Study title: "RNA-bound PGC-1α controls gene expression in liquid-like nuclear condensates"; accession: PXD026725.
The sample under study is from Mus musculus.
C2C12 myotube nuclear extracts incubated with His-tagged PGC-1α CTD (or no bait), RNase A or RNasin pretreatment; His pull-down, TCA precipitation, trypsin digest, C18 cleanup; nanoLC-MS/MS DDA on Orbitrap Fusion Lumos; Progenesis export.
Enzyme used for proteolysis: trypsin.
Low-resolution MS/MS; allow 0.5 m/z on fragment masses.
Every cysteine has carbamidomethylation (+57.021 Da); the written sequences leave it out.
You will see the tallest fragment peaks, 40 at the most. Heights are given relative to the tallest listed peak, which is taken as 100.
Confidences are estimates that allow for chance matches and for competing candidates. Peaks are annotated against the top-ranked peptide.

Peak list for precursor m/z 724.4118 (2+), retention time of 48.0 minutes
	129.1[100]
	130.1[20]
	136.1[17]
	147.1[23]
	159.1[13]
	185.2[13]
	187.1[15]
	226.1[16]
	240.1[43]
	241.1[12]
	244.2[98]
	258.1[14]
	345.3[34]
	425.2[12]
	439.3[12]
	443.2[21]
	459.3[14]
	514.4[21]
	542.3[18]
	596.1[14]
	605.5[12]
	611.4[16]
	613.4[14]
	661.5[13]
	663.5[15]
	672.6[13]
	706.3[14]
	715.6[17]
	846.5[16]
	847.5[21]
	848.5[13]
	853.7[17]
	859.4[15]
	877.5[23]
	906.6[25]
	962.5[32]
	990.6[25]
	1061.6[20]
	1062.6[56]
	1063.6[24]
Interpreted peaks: 147.1 = y1 +K, 244.2 = y2 +P, 345.3 = y3 +T, 672.6 = y6 +TLL, 906.6 = y8 +AY, 1062.6 = y10 +GV, 596.1 = y11++ +K, 129.1 = b2 +AG, 258.1 = b3 +E, 443.2 = b5 +KG, 542.3 = b6 +V, 613.4 = b7 +A, 877.5 = b9 +YT, 439.3 = b9++, 990.6 = b10 +L, 226.1 = y2-H2O, 240.1 = b3-H2O, 425.2 = b5-H2O, 859.4 = b9-H2O, 514.4 = a6, 962.5 = a10, 715.6 = precursor-H2O++, 136.1 = Imm-Y, 1063.6 = y10 isotope
Best hit: AGEKGVAYTLLTPK
Probability: 99%
Competing matches: none found
Modified residues: none; Monoisotopic mass: 1446.8082 Da; Precursor error: +0.6 ppm; Intensity explained: 74%; Bond coverage: 12 of 13; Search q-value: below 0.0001; Source protein: ATP-dependent RNA helicase DDX42 (Ddx42, Q810A7); Residues: 592-605; Order not fixed by the main ion series: A1-G2